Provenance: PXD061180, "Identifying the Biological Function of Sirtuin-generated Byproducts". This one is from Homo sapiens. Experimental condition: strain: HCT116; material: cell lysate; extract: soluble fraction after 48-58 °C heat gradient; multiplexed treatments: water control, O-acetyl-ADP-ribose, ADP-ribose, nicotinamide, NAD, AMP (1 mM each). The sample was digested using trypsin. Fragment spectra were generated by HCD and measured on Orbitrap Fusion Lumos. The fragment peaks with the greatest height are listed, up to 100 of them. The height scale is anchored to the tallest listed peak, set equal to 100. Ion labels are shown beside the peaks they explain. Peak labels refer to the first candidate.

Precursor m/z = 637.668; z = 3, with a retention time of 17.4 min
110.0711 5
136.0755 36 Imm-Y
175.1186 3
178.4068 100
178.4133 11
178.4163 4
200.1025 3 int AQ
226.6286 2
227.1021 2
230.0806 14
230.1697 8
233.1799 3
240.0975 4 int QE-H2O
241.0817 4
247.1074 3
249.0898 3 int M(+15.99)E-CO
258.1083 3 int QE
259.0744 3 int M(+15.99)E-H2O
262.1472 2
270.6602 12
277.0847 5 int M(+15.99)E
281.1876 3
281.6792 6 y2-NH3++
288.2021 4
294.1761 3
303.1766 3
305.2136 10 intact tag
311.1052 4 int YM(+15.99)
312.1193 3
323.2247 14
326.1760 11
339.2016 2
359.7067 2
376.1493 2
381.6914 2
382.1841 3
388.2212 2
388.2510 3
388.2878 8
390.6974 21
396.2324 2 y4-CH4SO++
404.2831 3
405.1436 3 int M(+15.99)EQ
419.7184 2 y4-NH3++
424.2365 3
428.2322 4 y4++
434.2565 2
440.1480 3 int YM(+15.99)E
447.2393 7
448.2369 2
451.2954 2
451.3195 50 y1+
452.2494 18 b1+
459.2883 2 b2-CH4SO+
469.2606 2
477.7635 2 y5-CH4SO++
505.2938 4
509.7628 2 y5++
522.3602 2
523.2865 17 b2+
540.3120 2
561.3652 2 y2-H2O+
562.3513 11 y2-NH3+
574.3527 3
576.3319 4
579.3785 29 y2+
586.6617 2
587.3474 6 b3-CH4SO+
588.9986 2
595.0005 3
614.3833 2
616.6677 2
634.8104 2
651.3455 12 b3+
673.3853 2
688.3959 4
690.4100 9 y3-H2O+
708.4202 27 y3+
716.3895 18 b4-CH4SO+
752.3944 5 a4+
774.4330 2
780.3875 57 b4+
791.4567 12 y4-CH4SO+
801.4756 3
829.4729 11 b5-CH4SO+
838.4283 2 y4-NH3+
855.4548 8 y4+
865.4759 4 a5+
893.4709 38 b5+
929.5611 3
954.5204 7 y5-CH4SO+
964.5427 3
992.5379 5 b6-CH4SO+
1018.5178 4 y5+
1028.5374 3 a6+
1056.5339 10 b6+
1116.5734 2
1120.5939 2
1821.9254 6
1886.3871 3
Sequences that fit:
* (+304.21)-M(+15.99)AQELYM(+15.99)EQK(+304.21) [almost certain, 99%]
Bond coverage: 9 of 9
Source protein: Eukaryotic translation initiation factor 3 subunit B (EIF3B, P55884)
Residues: 763-772
Species: Homo sapiens